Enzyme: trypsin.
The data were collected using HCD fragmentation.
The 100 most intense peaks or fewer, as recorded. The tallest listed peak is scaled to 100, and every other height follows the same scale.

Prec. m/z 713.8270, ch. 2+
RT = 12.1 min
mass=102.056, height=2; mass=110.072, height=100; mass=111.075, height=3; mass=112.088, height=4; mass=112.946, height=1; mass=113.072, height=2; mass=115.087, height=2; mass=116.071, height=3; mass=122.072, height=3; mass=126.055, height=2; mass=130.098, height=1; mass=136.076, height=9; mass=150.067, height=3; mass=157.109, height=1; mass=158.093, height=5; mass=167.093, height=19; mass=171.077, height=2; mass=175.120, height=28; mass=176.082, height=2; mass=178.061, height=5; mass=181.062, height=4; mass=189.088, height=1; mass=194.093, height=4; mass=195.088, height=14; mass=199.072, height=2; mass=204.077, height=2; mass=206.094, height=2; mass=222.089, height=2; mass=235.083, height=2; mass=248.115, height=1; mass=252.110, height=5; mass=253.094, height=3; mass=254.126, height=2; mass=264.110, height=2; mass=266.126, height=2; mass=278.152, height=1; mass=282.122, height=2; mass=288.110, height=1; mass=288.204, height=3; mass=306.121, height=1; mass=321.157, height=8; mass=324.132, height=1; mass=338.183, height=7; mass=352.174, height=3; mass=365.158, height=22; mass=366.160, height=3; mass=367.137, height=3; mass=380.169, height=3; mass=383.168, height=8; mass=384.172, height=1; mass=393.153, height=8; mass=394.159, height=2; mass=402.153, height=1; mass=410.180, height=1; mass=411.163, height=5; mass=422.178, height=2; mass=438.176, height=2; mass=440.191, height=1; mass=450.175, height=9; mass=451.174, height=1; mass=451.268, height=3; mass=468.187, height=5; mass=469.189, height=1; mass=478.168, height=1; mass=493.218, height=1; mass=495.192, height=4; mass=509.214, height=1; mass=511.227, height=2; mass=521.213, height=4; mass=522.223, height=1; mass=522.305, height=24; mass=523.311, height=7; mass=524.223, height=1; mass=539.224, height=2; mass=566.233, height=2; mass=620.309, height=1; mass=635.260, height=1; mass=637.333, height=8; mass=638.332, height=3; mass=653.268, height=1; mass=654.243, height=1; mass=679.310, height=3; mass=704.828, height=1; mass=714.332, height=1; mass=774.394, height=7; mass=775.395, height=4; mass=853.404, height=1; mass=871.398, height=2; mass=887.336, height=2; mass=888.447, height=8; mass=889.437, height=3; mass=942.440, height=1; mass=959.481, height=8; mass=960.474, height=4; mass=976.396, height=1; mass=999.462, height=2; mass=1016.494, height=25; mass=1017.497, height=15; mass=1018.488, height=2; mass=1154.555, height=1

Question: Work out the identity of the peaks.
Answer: 110.072 (imm(H)) | 175.120 (y1) | 1016.494 (y9) | 522.305 (y4) | 167.093 (int. GH-CO) | 1017.497 (y9 isotope) | 195.088 (int. GH) | 450.175 (b5-H2O) | 136.076 (imm(Y)) | 383.168 (a4) | 393.153 (b4-H2O) | 637.333 (y5) | 321.157 (y2-NH3) | 959.481 (y8) | 888.447 (y7) | 523.311 (y4 isotope) | 774.394 (y6) | 338.183 (y2) | 252.110 (int. NH) | 158.093 (y1-NH3) | 411.163 (b4) | 468.187 (b5) | 112.088 (imm(R-NH3)) | 775.395 (y6 isotope) | 521.213 (b6-H2O) | 111.075 (imm(H) isotope) | 451.268 (y3) | 367.137 (int. NHD) | 380.169 (int. HGAN) | 253.094 (int. HD) | 638.332 (y5 isotope) | 282.122 (int. SGH) | 438.176 (int. ANHD) | 539.224 (b6) | 999.462 (y9-NH3) | 199.072 (b2-H2O) | 102.056 (a1) | 264.110 (int. SGH-H2O) | 511.227 (a6) | 394.159 (b4-H2O isotope) | 871.398 (y7-NH3) | 887.336 (b9-H2O) | 266.126 (int. HGA) | 635.260 (b7-H2O) | 440.191 (a5) | 189.088 (a2) | 324.132 (int. HDA) | 976.396 (b10) | 451.174 (b5-H2O isotope) | 620.309 (y5-NH3) | 384.172 (a4 isotope) | 653.268 (b7) | 469.189 (b5 isotope) | 704.828 (p-H2O++) | 942.440 (y8-NH3) | 157.109 (y1-H2O)

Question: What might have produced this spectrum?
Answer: ESGHGANHDALYR
Conf.: firm

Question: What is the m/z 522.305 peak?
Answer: The peak at m/z 522.305 is the ion y4, which here means the last 4 residues (ALYR), charge 1+.

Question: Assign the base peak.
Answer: That's imm(H) at m/z 110.072, in other words the immonium ion of histidine.